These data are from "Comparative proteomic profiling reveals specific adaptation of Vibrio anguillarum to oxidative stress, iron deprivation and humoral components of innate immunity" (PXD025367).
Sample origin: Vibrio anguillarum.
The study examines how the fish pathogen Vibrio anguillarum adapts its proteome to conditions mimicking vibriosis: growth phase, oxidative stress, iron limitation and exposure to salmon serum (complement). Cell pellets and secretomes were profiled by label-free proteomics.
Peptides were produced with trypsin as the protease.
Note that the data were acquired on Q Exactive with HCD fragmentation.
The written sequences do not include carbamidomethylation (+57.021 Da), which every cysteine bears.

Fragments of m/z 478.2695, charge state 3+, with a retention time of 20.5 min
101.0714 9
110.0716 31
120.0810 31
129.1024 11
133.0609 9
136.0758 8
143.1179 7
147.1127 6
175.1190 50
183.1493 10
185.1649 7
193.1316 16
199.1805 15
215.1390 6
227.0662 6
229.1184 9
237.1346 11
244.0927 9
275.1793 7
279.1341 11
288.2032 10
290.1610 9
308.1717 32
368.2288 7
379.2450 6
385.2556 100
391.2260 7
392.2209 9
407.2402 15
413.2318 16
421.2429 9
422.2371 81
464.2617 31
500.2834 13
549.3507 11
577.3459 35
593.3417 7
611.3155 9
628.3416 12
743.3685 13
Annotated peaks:
ion	m/z
y1 +R	175.1190
y2 +I	288.2032
y3 +P	385.2556
y3++	193.1316
y4 +D	500.2834
y5 +Q	628.3416
y6 +D	743.3685
b3 +AVH	308.1717
b4 +V	407.2402
b5 +G	464.2617
b6 +I	577.3459
y3-NH3	368.2288
y5-NH3	611.3155
b3-H2O	290.1610
a2	143.1179
a4	379.2450
a6	549.3507
internal-ID	229.1184
internal-VH	237.1346
internal-DQ	244.0927
Imm-Q	101.0714
Imm-H	110.0716
Rank 1: AVHVGIIDQDPIR
Probability: 0.99
Modifications: none
Chemical formula: C63H105N19O19
Monoisotopic mass: 1431.7834 Da
Error: +2.3 ppm
Cleavages seen: 10 of 12
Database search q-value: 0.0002
Neutral mass: 1431.787 Da
Order not shown by the fragments: A1-H3